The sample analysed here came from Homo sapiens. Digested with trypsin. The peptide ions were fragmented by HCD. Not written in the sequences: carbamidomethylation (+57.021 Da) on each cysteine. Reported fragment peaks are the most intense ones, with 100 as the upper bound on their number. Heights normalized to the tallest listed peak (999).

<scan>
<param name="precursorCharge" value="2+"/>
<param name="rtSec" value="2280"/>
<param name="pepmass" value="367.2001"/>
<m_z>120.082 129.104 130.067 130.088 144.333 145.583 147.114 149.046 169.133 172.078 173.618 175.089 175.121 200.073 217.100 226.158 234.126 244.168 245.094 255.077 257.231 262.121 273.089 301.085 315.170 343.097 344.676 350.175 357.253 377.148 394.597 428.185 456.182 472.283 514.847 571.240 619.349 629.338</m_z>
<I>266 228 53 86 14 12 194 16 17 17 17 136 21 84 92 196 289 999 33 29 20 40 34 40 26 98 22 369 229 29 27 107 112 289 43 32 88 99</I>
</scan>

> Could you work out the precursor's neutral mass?
732.386 Da, found by subtracting 1.00728 from the m/z and multiplying the difference by 2.

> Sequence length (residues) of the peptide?
The peptide is 6 residues long.

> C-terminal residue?
Lysine, i.e. K.

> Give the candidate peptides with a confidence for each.
NFDIPK [0.99]

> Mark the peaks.
120.082 (imm F); 129.104 (y1-18); 130.088 (y1-17); 147.114 (y1); 226.158 (y2-18); 234.126 (a2); 244.168 (y2); 245.094 (b2-17); 262.121 (b2); 357.253 (y3); 377.148 (b3); 472.283 (y4); 619.349 (y5)

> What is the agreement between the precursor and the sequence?
Calculated m/z: 367.1976; error: +6.8 ppm.

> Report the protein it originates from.
Prolactin-inducible protein (PIP, P12273), residues 39 to 44 (other genes whose proteins hold it: 1).

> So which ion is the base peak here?
m/z 244.168 = y2; the last 2 residues (PK), charge 1+.

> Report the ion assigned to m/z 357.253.
m/z 357.253 = y3; the last 3 residues (IPK), charge 1+.